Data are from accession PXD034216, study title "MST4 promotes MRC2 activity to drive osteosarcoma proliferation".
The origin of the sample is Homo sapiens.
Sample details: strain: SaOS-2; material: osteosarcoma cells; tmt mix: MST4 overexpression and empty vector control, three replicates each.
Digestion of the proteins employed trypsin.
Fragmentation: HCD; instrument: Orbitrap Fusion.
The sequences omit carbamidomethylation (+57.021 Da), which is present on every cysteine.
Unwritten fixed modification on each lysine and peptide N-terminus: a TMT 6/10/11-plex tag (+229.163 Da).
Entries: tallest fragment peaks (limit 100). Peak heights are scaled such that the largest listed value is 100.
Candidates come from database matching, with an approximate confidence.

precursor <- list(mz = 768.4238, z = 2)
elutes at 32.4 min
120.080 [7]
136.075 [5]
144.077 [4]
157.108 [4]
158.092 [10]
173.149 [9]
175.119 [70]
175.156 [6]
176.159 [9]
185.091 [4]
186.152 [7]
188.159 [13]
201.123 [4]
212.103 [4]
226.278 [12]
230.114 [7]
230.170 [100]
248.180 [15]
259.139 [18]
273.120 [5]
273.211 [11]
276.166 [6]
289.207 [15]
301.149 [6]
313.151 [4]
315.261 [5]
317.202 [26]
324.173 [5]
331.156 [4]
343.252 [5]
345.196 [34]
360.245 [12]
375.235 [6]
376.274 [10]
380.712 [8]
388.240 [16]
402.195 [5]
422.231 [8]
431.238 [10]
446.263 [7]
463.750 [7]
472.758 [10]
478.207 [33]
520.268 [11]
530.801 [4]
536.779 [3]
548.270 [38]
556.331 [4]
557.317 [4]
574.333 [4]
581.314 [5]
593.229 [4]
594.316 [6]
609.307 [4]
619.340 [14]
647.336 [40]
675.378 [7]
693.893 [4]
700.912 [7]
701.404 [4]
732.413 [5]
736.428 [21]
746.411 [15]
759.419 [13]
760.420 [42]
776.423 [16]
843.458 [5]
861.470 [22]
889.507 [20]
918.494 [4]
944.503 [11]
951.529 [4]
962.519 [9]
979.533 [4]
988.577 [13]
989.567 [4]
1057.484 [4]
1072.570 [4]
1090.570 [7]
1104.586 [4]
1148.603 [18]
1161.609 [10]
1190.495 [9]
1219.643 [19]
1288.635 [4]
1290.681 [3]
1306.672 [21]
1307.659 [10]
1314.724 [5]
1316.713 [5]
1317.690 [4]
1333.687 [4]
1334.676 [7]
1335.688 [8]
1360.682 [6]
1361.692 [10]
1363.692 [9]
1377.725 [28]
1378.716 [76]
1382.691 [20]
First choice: SACVLTTQAVTR (firm)
Calculated monoisotopic mass: 1534.8340 Da
Intensity explained: 51%
Backbone bonds with an ion: 11 of 11
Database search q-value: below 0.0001
From protein: Disco-interacting protein 2 homolog A (DIP2A, Q14689)
Position in protein: 1096-1107
Taxon: Homo sapiens
Precursor neutral mass: 1534.833 Da
Order taken from the database: none
Identified fragments: 175.12 = y1; 276.17 = y2; 375.24 = y3; 574.33 = y5; 675.38 = y6; 776.42 = y7; 889.51 = y8; 988.58 = y9; 1148.60 = y10; 1219.64 = y11; 317.20 = b1; 388.24 = b2; 548.27 = b3; 647.34 = b4; 760.42 = b5; 861.47 = b6; 962.52 = b7; 1090.57 = b8; 1161.61 = b9; 157.11 = y1-18; 158.09 = y1-17; 259.14 = y2-17; 843.46 = b6-18; 944.50 = b7-18; 1072.57 = b8-18; 289.21 = a1; 360.25 = a2; 520.27 = a3; 619.34 = a4; 759.42 = precursor-18^2; 201.12 = int(VT); 212.10 = int(TQ-18); 230.11 = int(TQ); 301.15 = int(TQA); 402.20 = int(TTQA); 230.17 = whole tag